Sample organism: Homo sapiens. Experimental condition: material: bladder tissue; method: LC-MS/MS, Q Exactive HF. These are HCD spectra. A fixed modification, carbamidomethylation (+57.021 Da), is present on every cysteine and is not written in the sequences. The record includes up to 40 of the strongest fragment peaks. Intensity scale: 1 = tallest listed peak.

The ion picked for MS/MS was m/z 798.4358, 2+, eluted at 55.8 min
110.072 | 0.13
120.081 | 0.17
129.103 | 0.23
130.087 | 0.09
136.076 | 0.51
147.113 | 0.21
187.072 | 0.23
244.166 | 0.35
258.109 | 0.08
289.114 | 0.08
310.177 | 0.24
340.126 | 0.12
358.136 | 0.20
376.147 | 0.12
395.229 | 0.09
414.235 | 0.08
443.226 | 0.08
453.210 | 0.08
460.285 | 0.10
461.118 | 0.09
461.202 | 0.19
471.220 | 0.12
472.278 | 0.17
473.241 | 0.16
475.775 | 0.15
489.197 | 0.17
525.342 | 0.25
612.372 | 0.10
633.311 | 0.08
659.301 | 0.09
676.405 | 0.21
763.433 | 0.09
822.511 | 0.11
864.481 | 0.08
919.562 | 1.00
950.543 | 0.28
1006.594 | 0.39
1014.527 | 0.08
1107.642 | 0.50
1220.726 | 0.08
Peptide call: SSGGSITSPPLSPALPK
Estimated probability: 99%
Intensity explained: 54%
Bond coverage: 10 of 16
Species: Homo sapiens
Residues whose order the peaks leave open: S1-G4, P10-L11, P13-L15
Ion assignments: 147.113 -> y(1); 244.166 -> y(2); 525.342 -> y(5); 612.372 -> y(6); 822.511 -> y(8); 919.562 -> y(9); 460.285 -> y(9)(2+); 1006.594 -> y(10); 1107.642 -> y(11); 1220.726 -> y(12); 289.114 -> b(4); 376.147 -> b(5); 129.103 -> y(1)-H2O; 130.087 -> y(1)-NH3; 358.136 -> b(5)-H2O; 471.220 -> b(6)-H2O; 659.301 -> b(8)-H2O; 395.229 -> SPPL internal